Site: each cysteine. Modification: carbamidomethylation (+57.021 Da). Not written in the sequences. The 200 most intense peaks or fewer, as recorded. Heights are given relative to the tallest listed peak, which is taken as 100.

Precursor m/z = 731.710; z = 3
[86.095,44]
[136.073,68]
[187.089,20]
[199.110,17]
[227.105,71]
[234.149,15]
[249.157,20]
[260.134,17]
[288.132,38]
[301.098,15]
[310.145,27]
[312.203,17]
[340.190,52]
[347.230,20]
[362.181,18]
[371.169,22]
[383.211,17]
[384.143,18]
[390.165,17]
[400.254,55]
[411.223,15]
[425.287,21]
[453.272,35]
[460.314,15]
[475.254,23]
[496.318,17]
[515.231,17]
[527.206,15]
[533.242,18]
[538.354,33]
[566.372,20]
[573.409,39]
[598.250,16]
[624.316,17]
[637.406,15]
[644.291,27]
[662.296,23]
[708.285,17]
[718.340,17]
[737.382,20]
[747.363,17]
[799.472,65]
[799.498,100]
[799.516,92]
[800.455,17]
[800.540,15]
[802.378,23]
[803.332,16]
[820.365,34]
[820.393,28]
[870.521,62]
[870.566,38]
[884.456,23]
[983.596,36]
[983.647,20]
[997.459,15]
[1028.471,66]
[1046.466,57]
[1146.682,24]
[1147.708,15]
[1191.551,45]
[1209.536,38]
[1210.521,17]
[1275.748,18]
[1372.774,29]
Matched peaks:
234.149	y2
800.455	y7
288.132	b2
662.296	b5
820.365	b7
1046.466	b9
1209.536	b10
371.169	b3-H2O
644.291	b5-H2O
1028.471	b9-H2O
260.134	a2
390.165	int(PEY)
411.223	int(LAPE)
86.095	imm L/I
136.073	imm Y
Ranking:
#1 TWTLCGTPEYLAPEVIQSK (90%)
PTMs: only the fixed ones
Chemical formula: C99H153N23O31S
Order taken from the database: T1-W2, T3-C5, G6-T7, P8-E9, L11-A12, P13-Q17, S18-K19

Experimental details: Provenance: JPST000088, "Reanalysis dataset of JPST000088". This sample is of Homo sapiens origin. Enzymatic digestion was performed using trypsin. The experiment used TripleTOF 5600 as its mass spectrometer.